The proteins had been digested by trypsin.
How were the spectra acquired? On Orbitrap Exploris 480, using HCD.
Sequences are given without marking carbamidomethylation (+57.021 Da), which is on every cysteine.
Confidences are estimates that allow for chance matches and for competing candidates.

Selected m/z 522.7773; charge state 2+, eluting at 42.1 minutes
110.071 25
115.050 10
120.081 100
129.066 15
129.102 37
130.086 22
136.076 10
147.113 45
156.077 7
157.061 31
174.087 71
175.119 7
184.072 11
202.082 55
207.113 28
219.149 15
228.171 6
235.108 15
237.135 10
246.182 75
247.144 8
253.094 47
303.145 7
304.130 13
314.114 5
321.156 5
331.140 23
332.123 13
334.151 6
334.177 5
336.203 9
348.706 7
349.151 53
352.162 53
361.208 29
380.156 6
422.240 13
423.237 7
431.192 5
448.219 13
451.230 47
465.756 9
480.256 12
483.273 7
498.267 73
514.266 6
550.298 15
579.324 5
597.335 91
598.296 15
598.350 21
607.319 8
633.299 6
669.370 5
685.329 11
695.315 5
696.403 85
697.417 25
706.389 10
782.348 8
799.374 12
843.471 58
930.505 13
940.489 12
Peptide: NSFVVHDVK
Confidence: very high, 99%
Elemental formula: C47H73N13O14 | Mass error: +0.1 ppm | Explained intensity: 83% | Termini: one end was not made by the enzyme | Order taken from the database: none
Interpreted peaks: y1+ at 147.113; y2+ at 246.182; y3+ at 361.208; y4+ at 498.267; y5+ at 597.335; y6+ at 696.403; y6++ at 348.706; y7+ at 843.471; y7++ at 422.240; y8+ at 930.505; y8++ at 465.756; b2+ at 202.082; b3+ at 349.151; b4+ at 448.219; b7+ at 799.374; y1-H2O+ at 129.102; y1-NH3+ at 130.086; y2-H2O+ at 228.171; y4-H2O+ at 480.256; y5-H2O+ at 579.324; b2-H2O+ at 184.072; b3-H2O+ at 331.140; b3-NH3+ at 332.123; b4-NH3+ at 431.192; b7-NH3+ at 782.348; a2+ at 174.087; a3+ at 321.156; prec-NH3++ at 514.266; int. SF-CO at 207.113; int. FV-CO at 219.149; int. SF at 235.108; int. VH at 237.135; int. FV at 247.144; int. HD at 253.094; int. SFV at 334.177; int. VVH at 336.203; int. VHD at 352.162; int. VVHD at 451.230; int. FVVH at 483.273; H immonium at 110.071; F immonium at 120.081